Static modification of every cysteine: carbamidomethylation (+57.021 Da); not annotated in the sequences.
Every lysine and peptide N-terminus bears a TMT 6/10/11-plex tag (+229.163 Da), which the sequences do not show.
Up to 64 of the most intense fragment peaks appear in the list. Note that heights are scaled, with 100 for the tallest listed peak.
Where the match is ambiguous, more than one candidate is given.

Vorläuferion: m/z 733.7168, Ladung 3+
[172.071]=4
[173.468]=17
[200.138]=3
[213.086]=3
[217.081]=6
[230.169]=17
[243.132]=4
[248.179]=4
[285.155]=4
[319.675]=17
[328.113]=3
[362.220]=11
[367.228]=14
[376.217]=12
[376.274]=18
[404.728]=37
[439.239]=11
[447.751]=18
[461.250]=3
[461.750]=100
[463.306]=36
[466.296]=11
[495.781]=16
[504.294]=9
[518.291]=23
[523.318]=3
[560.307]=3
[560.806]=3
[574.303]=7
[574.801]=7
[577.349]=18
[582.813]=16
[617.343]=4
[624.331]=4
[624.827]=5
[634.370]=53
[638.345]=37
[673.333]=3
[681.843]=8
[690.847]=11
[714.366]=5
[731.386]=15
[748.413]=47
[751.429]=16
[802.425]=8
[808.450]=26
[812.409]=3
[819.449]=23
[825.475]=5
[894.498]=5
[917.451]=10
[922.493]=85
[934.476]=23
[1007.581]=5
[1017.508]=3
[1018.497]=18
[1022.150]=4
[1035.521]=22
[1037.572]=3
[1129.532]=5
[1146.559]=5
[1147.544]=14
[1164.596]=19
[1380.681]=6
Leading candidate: HVGDLGNIETDANGNSK - secure
Elemental formula: C86[13C]8H153N25[15N]2O33
Calculated monoisotopic mass: 2198.1333 Da
Error: -2.2 ppm
Matched intensity: 84%
Cleavages seen: 16 of 16
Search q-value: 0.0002
Taxon: Chaetomium thermophilum
Neutral mass: 2198.129 Da
Peak labels:
* 172.071 = int(GN)
* 217.081 = int(TD)
* 230.169 = whole tag
* 243.132 = int(IE)
* 285.155 = int(LGN)
* 319.675 = b(4)²⁺
* 367.228 = b(1)
* 376.217 = b(5)²⁺
* 376.274 = y(1)
* 404.728 = b(6)²⁺
* 461.750 = b(7)²⁺
* 463.306 = y(2)
* 466.296 = b(2)
* 518.291 = b(8)²⁺
* 523.318 = b(3)
* 574.303 = b(9)-NH3²⁺
* 574.801 = b(9)-NH3²⁺ iso1
* 577.349 = y(3)
* 582.813 = b(9)²⁺
* 617.343 = y(4)-NH3
* 624.331 = b(10)-H2O²⁺
* 624.827 = b(10)-NH3²⁺
* 634.370 = y(4)
* 638.345 = b(4)
* 681.843 = b(11)-H2O²⁺
* 690.847 = b(11)²⁺
* 731.386 = y(5)-NH3
* 748.413 = y(5)
* 751.429 = b(5)
* 802.425 = y(6)-NH3
* 808.450 = b(6)
* 819.449 = y(6)
* 894.498 = a(7)
* 917.451 = y(7)-NH3
* 922.493 = b(7)
* 934.476 = y(7)
* 1017.508 = y(8)-H2O
* 1018.497 = y(8)-NH3
* 1035.521 = y(8)
* 1146.559 = y(9)-H2O
* 1147.544 = y(9)-NH3
* 1380.681 = b(11)

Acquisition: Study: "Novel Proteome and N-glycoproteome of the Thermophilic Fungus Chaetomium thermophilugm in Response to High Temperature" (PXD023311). Sample organism: Thermochaetoides thermophila. Sample details: strain: CGMCC 3.17990; material: mycelium; medium: CCM medium; time: 3 days growth; temperature: 30, 50 and 55 °C mixed in one TMT set; fraction: 9. Digestion: trypsin. Acquired on Q Exactive Plus with HCD.